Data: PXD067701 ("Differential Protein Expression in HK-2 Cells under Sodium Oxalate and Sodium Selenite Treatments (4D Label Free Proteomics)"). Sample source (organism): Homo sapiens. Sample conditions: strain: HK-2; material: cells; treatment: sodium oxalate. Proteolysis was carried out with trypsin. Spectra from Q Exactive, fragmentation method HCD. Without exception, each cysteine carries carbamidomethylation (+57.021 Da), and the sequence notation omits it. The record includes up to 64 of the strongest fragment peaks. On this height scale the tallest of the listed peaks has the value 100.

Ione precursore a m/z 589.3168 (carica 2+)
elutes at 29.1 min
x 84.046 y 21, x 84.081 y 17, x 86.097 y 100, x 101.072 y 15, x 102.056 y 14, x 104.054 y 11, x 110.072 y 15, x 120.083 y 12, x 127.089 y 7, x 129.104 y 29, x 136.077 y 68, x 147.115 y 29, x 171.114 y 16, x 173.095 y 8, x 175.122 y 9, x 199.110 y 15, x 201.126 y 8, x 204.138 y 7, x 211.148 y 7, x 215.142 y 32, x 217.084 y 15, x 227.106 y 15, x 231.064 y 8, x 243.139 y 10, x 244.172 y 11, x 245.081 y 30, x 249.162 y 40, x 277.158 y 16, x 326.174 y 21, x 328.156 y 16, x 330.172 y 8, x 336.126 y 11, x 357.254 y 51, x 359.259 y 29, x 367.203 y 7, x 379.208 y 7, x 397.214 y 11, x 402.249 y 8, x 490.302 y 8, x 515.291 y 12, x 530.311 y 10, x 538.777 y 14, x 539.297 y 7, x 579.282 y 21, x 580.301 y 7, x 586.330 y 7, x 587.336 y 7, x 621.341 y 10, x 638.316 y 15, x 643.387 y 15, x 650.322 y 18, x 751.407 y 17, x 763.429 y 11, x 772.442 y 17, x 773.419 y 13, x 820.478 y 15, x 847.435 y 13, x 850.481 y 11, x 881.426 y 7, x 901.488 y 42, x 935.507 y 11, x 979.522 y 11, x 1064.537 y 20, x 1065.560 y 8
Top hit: TPEVLAEAYGK 98%
Mods: none
Formula: C53H84N12O18
Precursor mass error: +13.9 ppm
Intensity explained: 38%
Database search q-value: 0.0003
From protein: 5'-nucleotidase domain-containing protein 1 (NT5DC1, Q5TFE4)
Organism: Homo sapiens
Neutral mass: 1176.619 Da
Specificity: one end was not made by the enzyme
Order not fixed by the main ion series: T1-P2, A6-A8
Fragment matches: 84.05: imm E-H2O; 84.08: imm K-NH3; 86.10: imm L/I; 102.06: imm E; 129.10: y1-H2O; 136.08: imm Y; 147.12: y1; 171.11: a2; 199.11: b2; 204.14: y2; 326.17: internal-PEV; 328.16: b3; 367.20: y3; 638.32: y6; 751.41: y7; 850.48: y8; 979.52: y9